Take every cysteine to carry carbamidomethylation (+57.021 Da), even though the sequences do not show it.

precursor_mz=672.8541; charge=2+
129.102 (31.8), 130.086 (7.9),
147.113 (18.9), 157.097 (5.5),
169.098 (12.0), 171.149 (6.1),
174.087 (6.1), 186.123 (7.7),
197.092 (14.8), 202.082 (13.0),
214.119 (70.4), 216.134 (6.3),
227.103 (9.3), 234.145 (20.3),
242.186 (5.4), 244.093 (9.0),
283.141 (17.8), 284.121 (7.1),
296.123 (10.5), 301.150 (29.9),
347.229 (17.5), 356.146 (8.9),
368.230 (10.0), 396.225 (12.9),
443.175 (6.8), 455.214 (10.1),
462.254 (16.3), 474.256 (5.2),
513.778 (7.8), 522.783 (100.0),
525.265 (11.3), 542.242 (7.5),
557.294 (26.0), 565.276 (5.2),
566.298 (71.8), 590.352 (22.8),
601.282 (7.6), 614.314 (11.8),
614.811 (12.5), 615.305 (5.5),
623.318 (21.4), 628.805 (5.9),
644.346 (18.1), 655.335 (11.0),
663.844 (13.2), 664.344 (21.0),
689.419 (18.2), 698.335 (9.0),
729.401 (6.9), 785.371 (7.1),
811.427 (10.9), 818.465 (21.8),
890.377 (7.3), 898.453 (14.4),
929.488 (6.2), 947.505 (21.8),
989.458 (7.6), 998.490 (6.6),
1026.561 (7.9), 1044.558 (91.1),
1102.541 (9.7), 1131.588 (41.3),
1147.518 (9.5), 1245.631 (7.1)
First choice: VNSPEEVKDLSK 99%
Chemical formula: C57H97N15O22; Monoisotopic mass: 1343.6933 Da; Mass error: +0.3 ppm; Explained intensity: 79%; Observed mass: 1343.694 Da
Assigned peaks:
y1 147.113
y2 234.145
y3 347.229
y4 462.254
y5 590.352
y6 689.419
y7 818.465
y8 947.505
y8²⁺ 474.256
y9 1044.558
y9²⁺ 522.783
y10 1131.588
y10²⁺ 566.298
y11 1245.631
y11²⁺ 623.318
b2 214.119
b3 301.150
y1-H2O 129.102
y1-NH3 130.086
y2-H2O 216.134
y8-H2O 929.488
y9-H2O²⁺ 513.778
y10-H2O²⁺ 557.294
y11-H2O²⁺ 614.314
y11-NH3²⁺ 614.811
b2-NH3 197.092
b3-H2O 283.141
b3-NH3 284.121
a2 186.123
precursor-H2O²⁺ 663.844
precursor-NH3²⁺ 664.344
NS-CO internal 174.087
NS internal 202.082
PE internal 227.103
PEE internal 356.146
SPEE internal 443.175
PEEV internal 455.214
PEEVKD internal 698.335

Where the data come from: Experimental condition: run type: standard. How were the ions fragmented? By HCD. Origin: chemical peptide synthesis.